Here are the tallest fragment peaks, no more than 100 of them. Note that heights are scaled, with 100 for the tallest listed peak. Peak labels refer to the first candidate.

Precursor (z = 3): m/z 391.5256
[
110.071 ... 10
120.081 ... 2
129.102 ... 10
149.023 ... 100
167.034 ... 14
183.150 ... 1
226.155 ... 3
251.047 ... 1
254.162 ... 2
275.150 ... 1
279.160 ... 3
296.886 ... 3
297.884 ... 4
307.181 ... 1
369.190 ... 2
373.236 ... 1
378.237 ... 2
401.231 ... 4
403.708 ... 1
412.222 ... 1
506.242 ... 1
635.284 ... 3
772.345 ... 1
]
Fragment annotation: 506.242 (y4), 635.284 (y5 +E), 772.345 (y6 +H), 254.162 (b2 +RP), 401.231 (b3 +F), 412.222 (b6^2+ +HER), 403.708 (b6-NH3^2+), 373.236 (a3), 110.071 (H immonium), 120.081 (F immonium)
Candidate sequences: {"RPFHERMEA": "99%"}
PTMs: none; Formula: C50H77N17O14S; Monoisotopic mass: 1171.5557 Da; Error: -0.6 ppm; Share of listed intensity explained: 15%; Bond coverage: 5 of 8; Protein: Dedicator of cytokinesis protein 1 (DOCK1, Q14185); Position in protein: 1591-1599; Observed mass: 1171.555 Da

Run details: Organism(s): Homo sapiens. Proteolytic digestion was not part of the sample preparation. Note that the data were acquired on Orbitrap Eclipse with HCD fragmentation.